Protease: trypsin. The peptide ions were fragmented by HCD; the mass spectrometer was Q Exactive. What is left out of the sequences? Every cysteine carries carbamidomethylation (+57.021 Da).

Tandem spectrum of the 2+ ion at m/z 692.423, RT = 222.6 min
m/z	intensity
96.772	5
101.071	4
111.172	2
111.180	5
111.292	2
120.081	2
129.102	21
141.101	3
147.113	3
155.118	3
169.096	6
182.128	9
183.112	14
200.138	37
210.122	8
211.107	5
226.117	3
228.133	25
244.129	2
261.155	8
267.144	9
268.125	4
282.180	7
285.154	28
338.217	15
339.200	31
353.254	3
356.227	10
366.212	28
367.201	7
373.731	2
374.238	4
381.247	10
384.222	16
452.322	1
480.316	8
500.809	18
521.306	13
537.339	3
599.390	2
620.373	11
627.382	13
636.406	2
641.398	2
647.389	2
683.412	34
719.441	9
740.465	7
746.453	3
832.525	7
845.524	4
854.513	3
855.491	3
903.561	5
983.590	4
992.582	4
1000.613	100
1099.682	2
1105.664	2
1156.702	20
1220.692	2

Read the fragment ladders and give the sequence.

A precursor at m/z 692.423 with charge 2+ means a neutral mass of 1382.831 Da.

y ladder from the C-terminus, baseline water + proton = 19.018:
y1 147.113: +128.095 = K
y2 261.155: +114.042 = N
y3 374.238: +113.083 = L/I
y4 521.306: +147.068 = F
y5 620.373: +99.067 = V
y6 719.441: +99.068 = V
y7 832.525: +113.084 = L/I
y8 903.561: +71.036 = A
y9 1000.613: +97.052 = P
y10 1099.682: +99.069 = V
y11 1156.702: +57.020 = G
Subtracting the last y ion from MH+: 227.14 = a gap that fits A + R, or L/I + N, or Q + V (order open)

b ions read from the N-terminal end; the starting point is a proton (1.007):
b2 228.133: +227.126 = a gap that fits A + R, or L/I + N, or Q + V (order open)
b3 285.154: +57.021 = G
b4 384.222: +99.068 = V

That gives {227.126}GVPALVVFLNK; these steps do not settle the rest. L stands for leucine or isoleucine, which have the same mass.

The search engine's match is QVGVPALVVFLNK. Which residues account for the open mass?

QV weighs 227.127, for the gap of 227.126.
Peptide mass: 1382.829 Da (calculated).

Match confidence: very high
Explained peaks: 101.071 -> a1 | 120.081 -> imm(F) | 129.102 -> y1-H2O | 141.101 -> int(PA-CO) | 147.113 -> y1 | 169.096 -> int(PA) | 200.138 -> a2 | 210.122 -> b2-H2O | 211.107 -> b2-NH3 | 228.133 -> b2 | 244.129 -> y2-NH3 | 261.155 -> y2 | 267.144 -> b3-H2O | 268.125 -> b3-NH3 | 282.180 -> int(PAL) | 285.154 -> b3 | 356.227 -> y3-H2O | 366.212 -> b4-H2O | 374.238 -> y3 | 381.247 -> int(VPAL) | 384.222 -> b4 | 480.316 -> int(PALVV) | 500.809 -> y9^2 | 521.306 -> y4 | 620.373 -> y5 | 627.382 -> int(PALVVF) | 647.389 -> b7-H2O | 683.412 -> precursor-H2O^2 | 719.441 -> y6 | 746.453 -> b8-H2O | 832.525 -> y7 | 845.524 -> b9-H2O | 903.561 -> y8 | 983.590 -> y9-NH3 | 992.582 -> b10-H2O | 1000.613 -> y9 | 1099.682 -> y10 | 1105.664 -> b11-H2O | 1156.702 -> y11 | 1220.692 -> b12-NH3